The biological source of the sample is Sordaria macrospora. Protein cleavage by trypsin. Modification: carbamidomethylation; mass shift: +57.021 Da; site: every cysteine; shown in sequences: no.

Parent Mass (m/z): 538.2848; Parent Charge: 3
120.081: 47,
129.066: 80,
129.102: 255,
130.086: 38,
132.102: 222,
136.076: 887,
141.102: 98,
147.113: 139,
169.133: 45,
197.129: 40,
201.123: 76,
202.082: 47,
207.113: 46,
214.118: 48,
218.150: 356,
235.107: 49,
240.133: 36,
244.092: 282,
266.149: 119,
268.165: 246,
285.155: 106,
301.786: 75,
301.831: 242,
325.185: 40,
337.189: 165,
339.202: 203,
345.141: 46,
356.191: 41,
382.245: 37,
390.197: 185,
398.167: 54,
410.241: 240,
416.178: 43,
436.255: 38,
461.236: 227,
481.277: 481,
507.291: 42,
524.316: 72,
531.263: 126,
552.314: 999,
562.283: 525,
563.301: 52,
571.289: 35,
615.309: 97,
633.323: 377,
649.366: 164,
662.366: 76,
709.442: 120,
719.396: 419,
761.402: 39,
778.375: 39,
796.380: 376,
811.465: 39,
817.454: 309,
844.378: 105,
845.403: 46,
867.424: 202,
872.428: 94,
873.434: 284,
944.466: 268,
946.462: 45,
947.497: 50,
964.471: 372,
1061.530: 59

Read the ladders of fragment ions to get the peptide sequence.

Precursor m/z 538.2848, charge 3+, neutral mass 1611.833 Da.

Beginning at water plus a proton (19.018), read the y ions from the C-terminus:
y1 147.113: +128.095 = K
y2 218.150: +71.037 = A
y4 390.197: +172.047 = a gap consistent with D + G
y5 461.236: +71.039 = A
y6 562.283: +101.047 = T
y7 633.323: +71.040 = A
y8 796.380: +163.057 = Y
y9 867.424: +71.044 = A
y10 964.471: +97.047 = P
y11 1061.530: +97.059 = P
Last y ion to whole peptide (MH+): 551.31 = an unread stretch

b series, N-terminal residue first, counted from a proton (1.007):
b(n) 268.165: +267.158 = an unread stretch
b(n) 339.202: +71.037 = A
b(n) 410.241: +71.039 = A
b(n) 481.277: +71.036 = A
b(n) 552.314: +71.037 = A
b(n) 649.366: +97.052 = P
b(n) 817.454: +168.088 = a gap consistent with A + P

These singly charged ions give only part of the sequence: <267.158>AAAAPPAYATA<172.047>AK.

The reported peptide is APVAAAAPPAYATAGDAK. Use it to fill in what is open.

APV weighs 267.158, for the gap of 267.158.
GD weighs 172.048, for the gap of 172.047.
Total: 1611.826 Da calculated, 1611.833 Da from the precursor.

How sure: 0.98
Peak labels: 147.113 -> y(1) +K | 218.150 -> y(2) +A | 390.197 -> y(4) +GD | 461.236 -> y(5) +A | 562.283 -> y(6) +T | 633.323 -> y(7) +A | 796.380 -> y(8) +Y | 867.424 -> y(9) +A | 964.471 -> y(10) +P | 1061.530 -> y(11) +P | 531.263 -> y(11)^2 | 268.165 -> b(3) +APV | 339.202 -> b(4) +A | 410.241 -> b(5) +A | 481.277 -> b(6) +A | 552.314 -> b(7) +A | 649.366 -> b(8) +P | 817.454 -> b(10) +PA | 129.102 -> y(1)-H2O | 130.086 -> y(1)-NH3 | 201.123 -> y(2)-NH3 | 615.309 -> y(7)-H2O | 778.375 -> y(8)-H2O | 946.462 -> y(10)-H2O | 141.102 -> a(2) | 382.245 -> a(5) | 524.316 -> a(7) | 129.066 -> int(AG) | 169.133 -> int(PV-CO) | 197.129 -> int(PV) | 207.113 -> int(AY-CO) | 214.118 -> int(AAA) | 235.107 -> int(AY) | 240.133 -> int(AAP) | 244.092 -> int(AGD) | 266.149 -> int(APP) | 285.155 -> int(AAAA) | 337.189 -> int(AAPP) | 345.141 -> int(TAGD) | 136.076 -> Imm-Y